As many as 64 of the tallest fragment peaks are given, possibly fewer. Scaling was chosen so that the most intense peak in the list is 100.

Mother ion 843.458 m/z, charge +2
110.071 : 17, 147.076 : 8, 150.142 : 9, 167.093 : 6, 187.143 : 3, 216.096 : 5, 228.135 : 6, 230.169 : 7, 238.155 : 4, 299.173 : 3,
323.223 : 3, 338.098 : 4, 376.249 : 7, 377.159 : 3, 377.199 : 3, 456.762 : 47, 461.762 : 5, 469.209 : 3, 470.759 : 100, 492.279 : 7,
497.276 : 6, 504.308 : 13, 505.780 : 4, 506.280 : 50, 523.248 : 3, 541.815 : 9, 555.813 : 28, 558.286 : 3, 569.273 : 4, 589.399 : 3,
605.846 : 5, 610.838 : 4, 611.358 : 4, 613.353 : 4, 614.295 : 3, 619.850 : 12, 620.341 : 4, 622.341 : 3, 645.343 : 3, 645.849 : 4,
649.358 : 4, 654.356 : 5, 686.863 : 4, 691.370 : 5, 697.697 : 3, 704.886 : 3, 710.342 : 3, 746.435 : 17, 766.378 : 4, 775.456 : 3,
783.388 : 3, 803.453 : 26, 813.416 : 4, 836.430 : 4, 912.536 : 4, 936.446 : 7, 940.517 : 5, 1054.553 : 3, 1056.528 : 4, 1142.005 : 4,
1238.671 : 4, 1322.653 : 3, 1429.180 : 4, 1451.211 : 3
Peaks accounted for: 147.076 y1 | 376.249 b1 | 504.308 b2 | 746.435 b4 | 803.453 b5 | 940.517 b6 | 470.759 b6(2+) | 506.280 b7(2+) | 555.813 b8(2+) | 1238.671 b9 | 619.850 b9(2+) | 558.286 y5-18 | 461.762 b6-18(2+) | 497.276 b7-18(2+) | 610.838 b9-18(2+) | 654.356 b10-18(2+) | 704.886 b11-18(2+) | 589.399 a3 | 775.456 a5 | 216.096 int(QS) | 228.135 int(VQ) | 299.173 int(AVQ) | 110.071 H immonium
Interpretation: (tmtpro)-AQLEGHAVQSTLQ (very strong, 99%)
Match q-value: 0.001
Protein: Neurofilament heavy polypeptide (NEFH, P12036)
Protein positions: 276-288
Species: Homo sapiens
Termini: one end was not made by the enzyme
Order not fixed by the main ion series: L3-E4, S10-L12

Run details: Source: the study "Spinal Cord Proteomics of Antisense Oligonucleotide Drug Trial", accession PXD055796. The sample was obtained from Homo sapiens. Experimental condition: run type: fraction series; material: spinal cord tissue; extract: high-pH reversed-phase peptide fraction; fraction: 58. Protein cleavage by trypsin. Fragmentation: HCD; instrument: Orbitrap Astral.